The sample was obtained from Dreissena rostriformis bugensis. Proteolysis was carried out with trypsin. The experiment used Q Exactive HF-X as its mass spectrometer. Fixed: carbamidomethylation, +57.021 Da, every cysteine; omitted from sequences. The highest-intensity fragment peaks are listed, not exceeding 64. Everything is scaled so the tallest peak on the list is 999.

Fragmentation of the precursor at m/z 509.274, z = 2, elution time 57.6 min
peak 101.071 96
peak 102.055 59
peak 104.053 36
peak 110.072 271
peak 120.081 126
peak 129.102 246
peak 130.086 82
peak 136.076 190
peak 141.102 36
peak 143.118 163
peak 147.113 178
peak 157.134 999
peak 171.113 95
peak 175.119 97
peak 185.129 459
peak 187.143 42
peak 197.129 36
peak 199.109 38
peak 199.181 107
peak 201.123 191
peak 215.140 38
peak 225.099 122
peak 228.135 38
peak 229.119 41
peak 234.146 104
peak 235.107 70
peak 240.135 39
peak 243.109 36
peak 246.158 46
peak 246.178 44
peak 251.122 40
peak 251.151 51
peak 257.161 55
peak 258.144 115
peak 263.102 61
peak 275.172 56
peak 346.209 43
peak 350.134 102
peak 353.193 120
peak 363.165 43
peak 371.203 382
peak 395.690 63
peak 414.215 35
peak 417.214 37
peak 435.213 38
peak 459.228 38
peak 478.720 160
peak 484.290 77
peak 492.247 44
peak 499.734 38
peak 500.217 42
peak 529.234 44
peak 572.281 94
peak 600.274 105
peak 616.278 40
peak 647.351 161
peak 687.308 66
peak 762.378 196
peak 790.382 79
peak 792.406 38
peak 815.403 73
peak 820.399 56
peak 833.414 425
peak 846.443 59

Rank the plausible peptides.
ALADYIHSK
Probability correct: 0.99

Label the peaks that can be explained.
{"a2+": 157.134, "b2+": 185.129, "y7+": 833.414, "y3+": 371.203, "immonium H": 110.072, "y1-H2O+": 129.102, "y6+": 762.378, "immonium Y": 136.076, "y1+": 147.113, "int(HS)": 225.099, "y3-H2O+": 353.193, "y2+": 234.146, "int(ADY)": 350.134, "y1-NH3+": 130.086, "y4+": 484.290, "y7-H2O+": 815.403, "int(IH)": 251.151, "y7++": 417.214, "int(YIH)": 414.215}